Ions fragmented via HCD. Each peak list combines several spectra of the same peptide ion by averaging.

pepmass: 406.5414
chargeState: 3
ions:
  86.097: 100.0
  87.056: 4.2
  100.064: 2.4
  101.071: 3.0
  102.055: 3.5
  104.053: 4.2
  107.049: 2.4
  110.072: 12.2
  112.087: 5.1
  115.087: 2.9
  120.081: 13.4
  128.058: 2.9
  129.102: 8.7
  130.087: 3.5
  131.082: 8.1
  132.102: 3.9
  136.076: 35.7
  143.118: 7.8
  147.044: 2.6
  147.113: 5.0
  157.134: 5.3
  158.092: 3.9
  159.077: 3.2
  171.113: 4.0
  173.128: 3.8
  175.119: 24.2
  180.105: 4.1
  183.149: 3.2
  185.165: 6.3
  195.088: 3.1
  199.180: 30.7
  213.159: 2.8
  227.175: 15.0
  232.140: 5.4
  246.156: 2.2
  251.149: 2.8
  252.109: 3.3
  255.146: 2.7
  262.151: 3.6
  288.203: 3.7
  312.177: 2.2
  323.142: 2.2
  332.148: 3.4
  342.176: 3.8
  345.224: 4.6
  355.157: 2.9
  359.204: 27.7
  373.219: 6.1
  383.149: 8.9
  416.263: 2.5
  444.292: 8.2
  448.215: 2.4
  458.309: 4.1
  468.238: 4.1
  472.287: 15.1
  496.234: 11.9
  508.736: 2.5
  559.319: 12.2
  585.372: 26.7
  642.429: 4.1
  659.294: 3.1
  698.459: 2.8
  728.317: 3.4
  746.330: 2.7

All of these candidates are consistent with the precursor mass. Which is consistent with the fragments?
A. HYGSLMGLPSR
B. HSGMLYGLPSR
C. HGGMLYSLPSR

It is C, HGGMLYSLPSR.

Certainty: confident
Explained peaks:
86.097 L/I immonium
104.053 M immonium
110.072 H immonium
112.087 R-NH3 immonium
136.076 Y immonium
158.092 y1-NH3+
175.119 y1+
180.105 y3++
195.088 b2+
252.109 b3+
262.151 y2+
342.176 y3-NH3+
355.157 a4+
359.204 y3+
383.149 b4+
468.238 a5+
472.287 y4+
496.234 b5+
559.319 y5+
659.294 b6+
728.317 b7-H2O+
746.330 b7+